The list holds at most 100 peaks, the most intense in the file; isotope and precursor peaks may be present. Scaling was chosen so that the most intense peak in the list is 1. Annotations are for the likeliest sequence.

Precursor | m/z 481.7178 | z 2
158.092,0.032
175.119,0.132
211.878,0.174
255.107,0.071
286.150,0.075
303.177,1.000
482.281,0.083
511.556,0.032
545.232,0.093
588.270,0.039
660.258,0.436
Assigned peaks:
* 158.092 = y(1)-NH3
* 175.119 = y(1)
* 255.107 = b(2)-NH3
* 286.150 = y(2)-NH3
* 303.177 = y(2)
* 545.232 = b(5)
* 660.258 = b(6)
Potential peptides: {"DRESGDQR": "very likely, 90%"}
Elemental formula: C35H59N15O17; Calculated mass: 961.4213 Da; Matched intensity: 85%; Bond coverage: 3 of 7; Precursor neutral mass: 961.421 Da; Residues whose order the peaks leave open: D1-G5

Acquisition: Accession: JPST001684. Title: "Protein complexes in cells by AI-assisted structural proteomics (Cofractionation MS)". This sample is of Bacillus subtilis subsp. subtilis str. 168 origin. Conditions of this sample: strain: 168. Proteins were digested with trypsin. Instrument | Q Exactive.